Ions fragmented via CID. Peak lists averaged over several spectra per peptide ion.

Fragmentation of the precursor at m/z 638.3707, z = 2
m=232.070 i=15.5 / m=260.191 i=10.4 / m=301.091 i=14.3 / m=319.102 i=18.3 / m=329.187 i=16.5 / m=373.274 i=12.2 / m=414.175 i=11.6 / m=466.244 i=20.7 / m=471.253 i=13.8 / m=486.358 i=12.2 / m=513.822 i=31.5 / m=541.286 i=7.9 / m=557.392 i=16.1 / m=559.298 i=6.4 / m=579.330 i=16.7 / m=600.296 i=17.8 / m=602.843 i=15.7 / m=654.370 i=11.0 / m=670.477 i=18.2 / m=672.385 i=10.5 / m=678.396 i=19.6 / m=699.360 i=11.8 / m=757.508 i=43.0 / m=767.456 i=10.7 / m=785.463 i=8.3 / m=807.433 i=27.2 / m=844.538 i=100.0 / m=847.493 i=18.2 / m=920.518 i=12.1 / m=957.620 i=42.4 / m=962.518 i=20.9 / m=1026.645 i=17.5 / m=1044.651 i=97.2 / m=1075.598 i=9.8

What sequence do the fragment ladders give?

Since the precursor at m/z 638.3707 has charge 2+, its neutral mass is 1274.727 Da.

Take water plus a proton (19.018) as the start and read the y series from the C-terminus:
y2 260.191: +241.173 = possibly K + L/I (order not shown)
y3 373.274: +113.083 = L/I
y4 486.358: +113.084 = L/I
y5 557.392: +71.034 = A
y6 670.477: +113.085 = L/I
y7 757.508: +87.031 = S
y8 844.538: +87.030 = S
y9 957.620: +113.082 = L/I
y10 1044.651: +87.031 = S
Gap between the last y ion and the whole peptide (MH+): 231.08 = possibly C + Q (order not shown)

b series, reading in from the N-terminus, initial value a proton (1.007):
b2 232.070: +231.063 = possibly C + Q (order not shown)
b3 319.102: +87.032 = S

Together the steps give [231.063 Da]SLSSLALL[241.173 Da], with each open stretch written as its mass. Any L could be I.

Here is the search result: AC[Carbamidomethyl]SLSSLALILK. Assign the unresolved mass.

AC[Carbamidomethyl] weighs 231.068, for the gap of 231.063.
LK weighs 241.179, for the gap of 241.173.
Total: 1274.727 Da calculated, 1274.727 Da from the precursor.

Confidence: 99%
Marked peaks:
m/z 844.538: y(8)
m/z 1044.651: y(10)
m/z 757.508: y(7)
m/z 957.620: y(9)
m/z 513.822: y(10)-H2O++
m/z 319.102: b(3)
m/z 670.477: y(6)
m/z 1026.645: y(10)-H2O
m/z 557.392: y(5)
m/z 602.843: y(11)++
m/z 232.070: b(2)
m/z 301.091: b(3)-H2O
m/z 373.274: y(3)
m/z 486.358: y(4)
m/z 414.175: b(4)-H2O
m/z 260.191: y(2)